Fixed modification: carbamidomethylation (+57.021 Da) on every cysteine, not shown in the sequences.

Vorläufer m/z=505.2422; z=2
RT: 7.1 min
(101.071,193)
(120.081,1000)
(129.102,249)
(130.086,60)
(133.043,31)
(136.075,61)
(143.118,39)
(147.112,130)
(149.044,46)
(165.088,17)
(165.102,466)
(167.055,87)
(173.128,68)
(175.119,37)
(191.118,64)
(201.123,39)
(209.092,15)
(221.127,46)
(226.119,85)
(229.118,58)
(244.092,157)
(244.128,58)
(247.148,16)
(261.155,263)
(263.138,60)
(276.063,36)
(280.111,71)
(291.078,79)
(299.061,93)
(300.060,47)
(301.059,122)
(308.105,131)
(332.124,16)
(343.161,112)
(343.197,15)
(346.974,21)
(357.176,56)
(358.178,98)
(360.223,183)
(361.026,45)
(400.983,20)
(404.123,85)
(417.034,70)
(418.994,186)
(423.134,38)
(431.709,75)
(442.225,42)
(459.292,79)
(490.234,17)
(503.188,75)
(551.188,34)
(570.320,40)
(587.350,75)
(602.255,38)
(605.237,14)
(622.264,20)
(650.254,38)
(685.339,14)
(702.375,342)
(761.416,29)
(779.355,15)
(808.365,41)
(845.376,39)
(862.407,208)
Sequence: FCDQVVNK
Match confidence: almost certain
Formula: C43H68N12O14S
Monoisotopic mass: 1008.4699 Da
Mass error: -0.0 ppm
Bonds covered: 7 of 7
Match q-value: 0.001
From protein: Uncharacterized transmembrane protein DDB_G0281067 (DDB_G0281067, Q54UI0)
Taxon: Dictyostelium discoideum
Peak assignments: Q immonium (101.07) | F immonium (120.08) | y1-H2O (129.10) | y1-NH3 (130.09) | C(cam) immonium (133.04) | y1 (147.11) | internal DQ (244.09) | y2-NH3 (244.13) | y2 (261.16) | internal CD (276.06) | a2 (280.11) | b2 (308.11) | internal DQV (343.16) | y3-NH3 (343.20) | y3 (360.22) | internal CDQ (404.12) | b3 (423.13) | y7++ (431.71) | y4 (459.29) | internal CDQV (503.19) | b4 (551.19) | y5-NH3 (570.32) | y5 (587.35) | a5 (622.26) | b5 (650.25) | y6 (702.38) | y7 (862.41)

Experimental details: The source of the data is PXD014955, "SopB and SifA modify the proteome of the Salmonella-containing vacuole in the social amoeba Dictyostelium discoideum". The study covers Dictyostelium discoideum and Salmonella enterica subsp. enterica serovar Typhimurium str. 14028S. Conditions of this sample: fraction: gel slice 7. Cleavage enzyme: trypsin. For these measurements the instrument was Q Exactive and fragmentation was done by HCD.